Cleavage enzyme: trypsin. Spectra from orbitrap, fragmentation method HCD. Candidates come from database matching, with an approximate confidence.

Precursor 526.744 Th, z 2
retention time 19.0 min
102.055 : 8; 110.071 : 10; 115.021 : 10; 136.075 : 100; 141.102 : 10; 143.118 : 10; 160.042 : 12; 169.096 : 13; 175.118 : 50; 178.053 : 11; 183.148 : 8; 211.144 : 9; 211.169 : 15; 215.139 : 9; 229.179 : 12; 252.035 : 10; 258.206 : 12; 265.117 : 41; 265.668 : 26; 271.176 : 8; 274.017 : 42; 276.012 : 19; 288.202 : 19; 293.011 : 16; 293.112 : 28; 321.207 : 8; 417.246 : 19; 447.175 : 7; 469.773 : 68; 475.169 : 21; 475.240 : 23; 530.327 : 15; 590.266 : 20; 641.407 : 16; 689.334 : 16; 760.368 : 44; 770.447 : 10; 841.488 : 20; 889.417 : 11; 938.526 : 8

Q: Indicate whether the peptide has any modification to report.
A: None to report.

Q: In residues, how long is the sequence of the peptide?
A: Peptide length = 8 residues.

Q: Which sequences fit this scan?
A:
- YEAVDYHR, 0.99

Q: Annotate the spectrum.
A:
102.055: immonium E
110.071: immonium H
136.075: immonium Y
175.118: y1
265.117: a2
293.112: b2
475.240: y3
590.266: y4
689.334: y5
760.368: y6
889.417: y7

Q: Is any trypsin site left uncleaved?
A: Count: 0.